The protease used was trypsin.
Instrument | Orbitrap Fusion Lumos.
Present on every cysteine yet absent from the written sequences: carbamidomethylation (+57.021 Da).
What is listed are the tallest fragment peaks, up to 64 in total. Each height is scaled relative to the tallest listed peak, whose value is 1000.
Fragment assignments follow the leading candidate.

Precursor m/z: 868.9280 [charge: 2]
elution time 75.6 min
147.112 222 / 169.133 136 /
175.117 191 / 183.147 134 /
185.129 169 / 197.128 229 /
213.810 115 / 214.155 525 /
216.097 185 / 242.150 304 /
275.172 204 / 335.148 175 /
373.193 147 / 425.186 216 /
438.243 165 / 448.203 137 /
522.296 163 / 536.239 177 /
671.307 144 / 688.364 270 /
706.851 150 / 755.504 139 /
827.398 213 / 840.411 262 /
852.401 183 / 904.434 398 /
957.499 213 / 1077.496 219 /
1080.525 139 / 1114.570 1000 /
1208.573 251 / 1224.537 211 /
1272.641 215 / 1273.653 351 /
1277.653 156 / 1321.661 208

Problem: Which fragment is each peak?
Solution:
147.112 → y1
214.155 → a2
242.150 → b2
275.172 → y2
373.193 → b3
688.364 → y6
904.434 → y8
1114.570 → y10
1277.653 → y11

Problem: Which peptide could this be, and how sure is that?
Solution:
* QLMSYPLSEGQLDQK: firm, 99%

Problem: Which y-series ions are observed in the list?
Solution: y1, y2, y6, y8, y10 and y11.

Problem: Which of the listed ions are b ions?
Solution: b2 and b3.

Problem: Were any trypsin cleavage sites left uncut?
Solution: None were missed.